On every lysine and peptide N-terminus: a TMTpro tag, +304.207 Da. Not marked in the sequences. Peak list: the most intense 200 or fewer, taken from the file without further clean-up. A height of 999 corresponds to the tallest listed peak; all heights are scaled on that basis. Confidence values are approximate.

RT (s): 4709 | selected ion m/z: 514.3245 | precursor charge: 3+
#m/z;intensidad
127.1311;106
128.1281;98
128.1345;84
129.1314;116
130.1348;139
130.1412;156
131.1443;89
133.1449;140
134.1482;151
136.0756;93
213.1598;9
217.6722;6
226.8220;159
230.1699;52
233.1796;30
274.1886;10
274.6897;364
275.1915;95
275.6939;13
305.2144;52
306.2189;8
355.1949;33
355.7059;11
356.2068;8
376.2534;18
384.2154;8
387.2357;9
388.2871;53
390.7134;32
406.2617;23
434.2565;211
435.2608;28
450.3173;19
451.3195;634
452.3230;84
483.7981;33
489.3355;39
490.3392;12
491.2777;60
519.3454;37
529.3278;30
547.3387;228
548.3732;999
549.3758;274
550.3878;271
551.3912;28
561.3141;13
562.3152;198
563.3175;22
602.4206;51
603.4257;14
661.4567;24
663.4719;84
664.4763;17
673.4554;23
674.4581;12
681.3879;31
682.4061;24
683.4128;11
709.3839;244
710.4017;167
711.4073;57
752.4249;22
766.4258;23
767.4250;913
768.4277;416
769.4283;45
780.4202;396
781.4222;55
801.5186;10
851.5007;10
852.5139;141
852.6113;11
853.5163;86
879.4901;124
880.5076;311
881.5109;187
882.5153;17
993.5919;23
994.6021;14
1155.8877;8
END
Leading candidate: ELYGIIPK (very high)
Elemental formula: C61[13C]14H123N11[15N]4O18 | Calculated mass: 1539.9522 Da | Intensity explained: 75% | Backbone bonds with an ion: 7 of 7 | From protein: 3-methylcrotonoyl-CoA carboxylase beta subunit (mccB, Q6MHG5) | Protein's organism: Bdellovibrio bacteriovorus | Neutral mass: 1539.952 Da | Order taken from the database: none
Annotated peaks: 127.1311 = reporter, 128.1281 = reporter, 128.1345 = reporter, 129.1314 = reporter, 130.1348 = reporter, 130.1412 = reporter, 131.1443 = reporter, 133.1449 = reporter, 134.1482 = reporter, 136.0756 = Y immonium, 274.6897 = y2 2+, 275.1915 = y2 2+ iso1, 275.6939 = y2 2+ iso2, 305.2144 = whole tag, 306.2189 = whole tag iso1, 406.2617 = a1, 434.2565 = b1, 435.2608 = b1 iso1, 451.3195 = y1, 452.3230 = y1 iso1, 519.3454 = a2, 529.3278 = b2-H2O, 547.3387 = b2, 548.3732 = y2, 549.3758 = y2 iso1, 661.4567 = y3, 682.4061 = a3, 683.4128 = a3 iso1, 710.4017 = b3, 711.4073 = b3 iso1, 767.4250 = b4, 768.4277 = b4 iso1, 769.4283 = b4 iso2, 852.5139 = a5, 853.5163 = a5 iso1, 880.5076 = b5, 881.5109 = b5 iso1, 882.5153 = b5 iso2, 993.5919 = b6, 994.6021 = b6 iso1
Probable co-eluting peptide: ADAFAVIVK/3 at m/z 514.66, with 491.2777 = b2, 550.3878 = y2, 562.3152 = b3, 663.4719 = y3, 709.3839 = b4, 780.4202 = b5, 879.4901 = b6

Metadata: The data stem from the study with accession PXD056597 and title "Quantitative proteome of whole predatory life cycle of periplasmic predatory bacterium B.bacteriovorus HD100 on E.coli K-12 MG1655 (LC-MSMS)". In terms of species, the sample is from Bdellovibrio bacteriovorus HD100. Recorded for this sample: strain: HD100 and K-12 MG1655; material: cell pellet; genotype: wild type; medium: Ca/HEPES buffer. Proteins were digested with trypsin. The data come from Orbitrap Fusion Lumos.